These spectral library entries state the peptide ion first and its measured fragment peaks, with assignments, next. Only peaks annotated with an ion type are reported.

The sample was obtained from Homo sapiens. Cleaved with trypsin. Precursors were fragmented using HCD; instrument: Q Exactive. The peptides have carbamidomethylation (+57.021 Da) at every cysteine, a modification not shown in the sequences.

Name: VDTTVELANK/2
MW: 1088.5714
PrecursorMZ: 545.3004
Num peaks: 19
84.046 11 E-H2O immonium
84.082 26 K-NH3 immonium
86.097 100 L/I immonium
87.056 8 N immonium
102.056 10 E immonium
129.104 32 y(1)-H2O
130.088 10 y(1)-NH3
147.114 17 y(1)
173.131 7 internal-TV-CO
187.110 13 a(2)
201.126 7 internal-TV
215.104 24 b(2)
261.157 9 y(2)
332.199 8 y(3)
445.278 9 y(4)
574.322 13 y(5)
673.389 14 y(6)
774.439 9 y(7)
875.500 12 y(8)
Match probability: 99%